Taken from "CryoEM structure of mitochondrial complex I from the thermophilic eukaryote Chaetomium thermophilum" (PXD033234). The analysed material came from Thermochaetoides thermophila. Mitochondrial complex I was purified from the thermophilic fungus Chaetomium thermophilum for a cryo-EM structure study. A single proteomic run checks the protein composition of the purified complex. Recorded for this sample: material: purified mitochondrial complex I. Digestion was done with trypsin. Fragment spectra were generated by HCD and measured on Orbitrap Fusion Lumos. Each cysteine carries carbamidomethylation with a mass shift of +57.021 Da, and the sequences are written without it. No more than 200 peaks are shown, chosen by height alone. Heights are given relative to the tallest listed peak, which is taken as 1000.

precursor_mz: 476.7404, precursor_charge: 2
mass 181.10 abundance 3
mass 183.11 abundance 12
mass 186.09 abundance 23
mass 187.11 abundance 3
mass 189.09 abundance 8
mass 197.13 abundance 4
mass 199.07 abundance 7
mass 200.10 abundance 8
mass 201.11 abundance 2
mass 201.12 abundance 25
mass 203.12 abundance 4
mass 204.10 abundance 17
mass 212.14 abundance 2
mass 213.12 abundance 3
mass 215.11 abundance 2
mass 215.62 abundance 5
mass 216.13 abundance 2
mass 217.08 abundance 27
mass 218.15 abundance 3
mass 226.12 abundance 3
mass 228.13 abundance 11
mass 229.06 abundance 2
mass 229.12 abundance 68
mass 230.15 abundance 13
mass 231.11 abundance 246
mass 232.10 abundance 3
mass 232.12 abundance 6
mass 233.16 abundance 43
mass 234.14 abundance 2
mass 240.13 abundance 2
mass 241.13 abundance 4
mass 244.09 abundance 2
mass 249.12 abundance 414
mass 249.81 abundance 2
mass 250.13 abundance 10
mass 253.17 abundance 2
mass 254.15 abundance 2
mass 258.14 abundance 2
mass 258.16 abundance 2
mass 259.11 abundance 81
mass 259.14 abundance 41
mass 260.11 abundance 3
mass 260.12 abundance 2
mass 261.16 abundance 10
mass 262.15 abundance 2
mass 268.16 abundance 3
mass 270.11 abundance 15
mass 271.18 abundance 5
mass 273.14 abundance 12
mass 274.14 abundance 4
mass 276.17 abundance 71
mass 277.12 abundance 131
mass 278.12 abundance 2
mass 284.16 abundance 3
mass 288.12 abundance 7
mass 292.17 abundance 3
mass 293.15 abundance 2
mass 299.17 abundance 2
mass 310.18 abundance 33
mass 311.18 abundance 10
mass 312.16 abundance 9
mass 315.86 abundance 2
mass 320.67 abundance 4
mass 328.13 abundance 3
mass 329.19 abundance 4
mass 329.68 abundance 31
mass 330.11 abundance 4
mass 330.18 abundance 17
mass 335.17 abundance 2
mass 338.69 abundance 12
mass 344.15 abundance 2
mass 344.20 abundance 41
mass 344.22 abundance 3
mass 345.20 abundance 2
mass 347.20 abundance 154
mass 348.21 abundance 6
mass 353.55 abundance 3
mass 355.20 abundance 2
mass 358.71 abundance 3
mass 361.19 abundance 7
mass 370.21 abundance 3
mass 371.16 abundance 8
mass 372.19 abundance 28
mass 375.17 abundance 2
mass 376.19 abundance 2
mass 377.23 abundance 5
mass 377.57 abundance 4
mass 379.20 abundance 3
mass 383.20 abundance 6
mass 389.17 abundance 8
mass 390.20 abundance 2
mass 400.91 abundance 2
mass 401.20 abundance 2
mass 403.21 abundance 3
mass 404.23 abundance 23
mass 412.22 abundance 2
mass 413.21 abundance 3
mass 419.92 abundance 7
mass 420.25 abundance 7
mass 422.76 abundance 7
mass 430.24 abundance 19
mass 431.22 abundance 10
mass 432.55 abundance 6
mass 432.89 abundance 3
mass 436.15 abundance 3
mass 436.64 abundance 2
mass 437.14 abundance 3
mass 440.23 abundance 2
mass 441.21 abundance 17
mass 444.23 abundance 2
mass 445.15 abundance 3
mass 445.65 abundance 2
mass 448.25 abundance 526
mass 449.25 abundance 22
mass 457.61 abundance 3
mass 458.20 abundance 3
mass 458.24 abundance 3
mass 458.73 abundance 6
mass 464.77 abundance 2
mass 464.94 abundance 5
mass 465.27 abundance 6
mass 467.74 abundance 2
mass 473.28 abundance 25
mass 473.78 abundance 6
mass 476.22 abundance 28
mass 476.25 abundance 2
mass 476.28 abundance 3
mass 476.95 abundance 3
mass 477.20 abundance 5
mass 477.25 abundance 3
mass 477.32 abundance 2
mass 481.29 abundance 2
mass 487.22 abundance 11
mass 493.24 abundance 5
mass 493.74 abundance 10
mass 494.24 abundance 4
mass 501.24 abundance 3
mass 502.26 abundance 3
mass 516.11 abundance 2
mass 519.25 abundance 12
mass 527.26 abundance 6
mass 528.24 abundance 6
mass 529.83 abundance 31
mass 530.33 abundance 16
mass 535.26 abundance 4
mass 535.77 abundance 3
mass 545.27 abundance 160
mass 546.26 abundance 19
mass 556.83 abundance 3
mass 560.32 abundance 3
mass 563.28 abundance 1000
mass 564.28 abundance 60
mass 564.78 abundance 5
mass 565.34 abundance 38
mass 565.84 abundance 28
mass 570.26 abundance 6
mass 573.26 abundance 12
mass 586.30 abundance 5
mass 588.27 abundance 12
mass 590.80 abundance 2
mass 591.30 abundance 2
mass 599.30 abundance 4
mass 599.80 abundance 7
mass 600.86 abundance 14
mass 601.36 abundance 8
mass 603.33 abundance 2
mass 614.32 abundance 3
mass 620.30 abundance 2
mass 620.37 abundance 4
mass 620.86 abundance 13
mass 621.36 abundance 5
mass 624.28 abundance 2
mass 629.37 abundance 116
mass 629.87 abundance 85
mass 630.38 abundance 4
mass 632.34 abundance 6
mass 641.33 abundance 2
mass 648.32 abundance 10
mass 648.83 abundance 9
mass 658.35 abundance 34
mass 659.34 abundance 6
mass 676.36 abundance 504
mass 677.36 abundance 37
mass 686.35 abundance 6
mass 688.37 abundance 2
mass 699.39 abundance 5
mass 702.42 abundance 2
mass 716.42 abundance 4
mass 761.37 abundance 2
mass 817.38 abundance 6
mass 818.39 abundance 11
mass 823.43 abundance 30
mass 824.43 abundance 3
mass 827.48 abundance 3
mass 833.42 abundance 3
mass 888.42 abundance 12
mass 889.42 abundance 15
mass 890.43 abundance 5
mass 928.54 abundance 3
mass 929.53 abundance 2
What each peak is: 276.17 -> y2+; 347.20 -> y3+; 448.25 -> y4+; 563.28 -> y5+; 676.36 -> y6+; 338.69 -> y6++; 823.43 -> y7+; 412.22 -> y7++; 277.12 -> b2+; 390.20 -> b3+; 258.16 -> y2-H2O+; 259.14 -> y2-NH3+; 329.19 -> y3-H2O+; 430.24 -> y4-H2O+; 431.22 -> y4-NH3+; 215.62 -> y4-H2O++; 545.27 -> y5-H2O+; 546.26 -> y5-NH3+; 273.14 -> y5-H2O++; 658.35 -> y6-H2O+; 659.34 -> y6-NH3+; 329.68 -> y6-H2O++; 403.21 -> y7-H2O++; 259.11 -> b2-H2O+; 372.19 -> b3-H2O+; 487.22 -> b4-H2O+; 588.27 -> b5-H2O+; 249.12 -> a2+; 189.09 -> int. DT-CO; 199.07 -> int. DT-H2O; 201.12 -> int. ID-CO; 217.08 -> int. DT; 229.12 -> int. ID; 233.16 -> int. FI-CO; 261.16 -> int. FI; 270.11 -> int. DTA-H2O; 274.14 -> int. TAT; 288.12 -> int. DTA; 376.19 -> int. FID; 389.17 -> int. DTAT; 401.20 -> int. IDTA; 250.13 -> a2+ isotope; 260.11 -> b2-H2O+ isotope; 278.12 -> b2+ isotope; 348.21 -> y3+ isotope; 449.25 -> y4+ isotope; 564.28 -> y5+ isotope; 677.36 -> y6+ isotope; 824.43 -> y7+ isotope
Candidate sequences:
#1 EFIDTATR - almost certain
Backbone bonds with an ion: 6 of 7
Observed mass: 951.466 Da
Stretches of unproven order: T7-R8